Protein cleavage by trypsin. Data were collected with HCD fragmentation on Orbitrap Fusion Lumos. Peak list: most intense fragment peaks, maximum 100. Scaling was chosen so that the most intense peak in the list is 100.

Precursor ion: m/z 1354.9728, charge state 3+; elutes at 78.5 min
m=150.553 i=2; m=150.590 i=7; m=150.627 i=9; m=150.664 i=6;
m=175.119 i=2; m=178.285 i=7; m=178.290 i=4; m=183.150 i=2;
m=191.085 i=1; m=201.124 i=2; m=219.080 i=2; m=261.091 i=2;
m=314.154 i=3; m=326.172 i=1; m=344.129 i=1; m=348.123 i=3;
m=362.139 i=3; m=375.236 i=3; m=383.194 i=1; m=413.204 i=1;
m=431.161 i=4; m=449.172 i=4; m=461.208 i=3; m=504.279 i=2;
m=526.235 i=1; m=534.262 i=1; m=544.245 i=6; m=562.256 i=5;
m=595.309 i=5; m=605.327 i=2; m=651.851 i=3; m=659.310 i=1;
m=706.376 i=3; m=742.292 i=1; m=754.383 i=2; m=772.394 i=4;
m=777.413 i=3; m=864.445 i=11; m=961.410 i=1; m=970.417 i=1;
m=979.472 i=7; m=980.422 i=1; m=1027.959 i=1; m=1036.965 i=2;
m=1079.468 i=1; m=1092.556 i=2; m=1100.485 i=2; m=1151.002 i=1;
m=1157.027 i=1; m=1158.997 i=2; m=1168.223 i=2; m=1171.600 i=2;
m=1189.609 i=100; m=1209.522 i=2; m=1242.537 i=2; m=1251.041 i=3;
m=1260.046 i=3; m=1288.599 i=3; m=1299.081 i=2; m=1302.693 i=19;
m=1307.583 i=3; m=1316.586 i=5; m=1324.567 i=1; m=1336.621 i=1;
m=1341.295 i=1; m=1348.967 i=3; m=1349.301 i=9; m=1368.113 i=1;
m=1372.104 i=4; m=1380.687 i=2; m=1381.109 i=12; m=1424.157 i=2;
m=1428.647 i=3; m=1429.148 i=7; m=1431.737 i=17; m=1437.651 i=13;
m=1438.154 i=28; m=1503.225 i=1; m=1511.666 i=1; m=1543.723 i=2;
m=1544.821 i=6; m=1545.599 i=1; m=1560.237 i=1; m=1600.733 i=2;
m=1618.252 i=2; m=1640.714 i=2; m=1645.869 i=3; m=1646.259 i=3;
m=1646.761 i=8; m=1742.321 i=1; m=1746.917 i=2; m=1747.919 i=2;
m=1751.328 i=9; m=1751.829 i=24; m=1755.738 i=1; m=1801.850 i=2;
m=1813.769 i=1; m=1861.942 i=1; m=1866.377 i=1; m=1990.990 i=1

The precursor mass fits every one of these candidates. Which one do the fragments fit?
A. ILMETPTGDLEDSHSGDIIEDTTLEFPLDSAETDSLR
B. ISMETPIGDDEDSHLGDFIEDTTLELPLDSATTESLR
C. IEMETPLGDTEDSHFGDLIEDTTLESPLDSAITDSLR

Select B (ISMETPIGDDEDSHLGDFIEDTTLELPLDSATTESLR). Matching b and y ions: 2 for A, 39 for B and 4 for C.

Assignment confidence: 0.99
Fragment matches:
* 175.119 = y1+
* 191.085 = internal SM-CO
* 201.124 = b2+
* 219.080 = internal SM
* 261.091 = internal ME
* 314.154 = b3-H2O+
* 326.172 = internal PLD
* 344.129 = internal MET-H2O
* 348.123 = internal SME
* 362.139 = internal MET
* 375.236 = y3+
* 383.194 = internal PIGD
* 413.204 = internal PLDS
* 449.172 = internal SMET
* 461.208 = b4+
* 504.279 = y4+
* 534.262 = a5+
* 544.245 = b5-H2O+
* 562.256 = b5+
* 595.309 = y11++
* 605.327 = y5+
* 651.851 = y12++
* 659.310 = b6+
* 706.376 = y6+
* 754.383 = b7-H2O+
* 772.394 = b7+
* 777.413 = y7+
* 864.445 = y8+
* 979.472 = y9+
* 980.422 = b18++
* 1027.959 = b19-H2O++
* 1036.965 = b19++
* 1092.556 = y10+
* 1158.997 = b21++
* 1171.600 = y11-H2O+
* 1189.609 = y11+
* 1209.522 = b22++
* 1251.041 = b23-H2O++
* 1260.046 = b23++
* 1302.693 = y12+
* 1307.583 = b24-H2O++
* 1316.586 = b24++
* 1348.967 = parent-H2O+++
* 1349.301 = parent-NH3+++
* 1372.104 = b25-H2O++
* 1380.687 = y25++
* 1381.109 = b25++
* 1428.647 = b26-H2O++
* 1429.148 = b26-H2O++ 13C
* 1431.737 = y13+
* 1437.651 = b26++
* 1438.154 = b26++ 13C
* 1544.821 = y14+
* 1560.237 = y28++
* 1640.714 = b15+
* 1645.869 = y15+
* 1646.259 = y30++
* 1646.761 = y30++ 13C
* 1742.321 = y32-H2O++
* 1746.917 = y16+
* 1747.919 = y16+ 13C
* 1751.328 = y32++
* 1751.829 = y32++ 13C
* 1801.850 = y33++
* 1861.942 = y17+
* 1866.377 = y34++
* 1990.990 = y18+